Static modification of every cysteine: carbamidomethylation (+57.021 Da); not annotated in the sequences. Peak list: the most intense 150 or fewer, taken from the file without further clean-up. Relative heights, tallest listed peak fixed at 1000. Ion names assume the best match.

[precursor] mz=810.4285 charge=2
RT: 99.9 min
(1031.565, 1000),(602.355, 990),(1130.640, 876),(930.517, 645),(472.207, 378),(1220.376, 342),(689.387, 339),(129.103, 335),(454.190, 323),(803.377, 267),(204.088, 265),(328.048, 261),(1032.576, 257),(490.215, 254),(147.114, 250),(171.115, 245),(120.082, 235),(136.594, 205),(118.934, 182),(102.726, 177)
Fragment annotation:
mz,ion
129.103,y1-H2O
147.114,y1
171.115,AV internal
472.207,b5-H2O
490.215,b5
602.355,y6
689.387,y7
930.517,y10
1031.565,y11
1032.576,y11 iso1
1130.640,y12
Putative peptide: TTDTAVTGLASPLSTGK
Conf.: very likely
Mods: none; Error: +0.7 ppm; Bond coverage: 6 of 16; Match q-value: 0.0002; Precursor neutral mass: 1618.842 Da

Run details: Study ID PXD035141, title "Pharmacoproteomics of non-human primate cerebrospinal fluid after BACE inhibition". The sample was sourced from Macaca mulatta. The sample: material: cerebrospinal fluid. The sample was digested using trypsin. The measurements used Q Exactive as the mass spectrometer and HCD for fragmentation.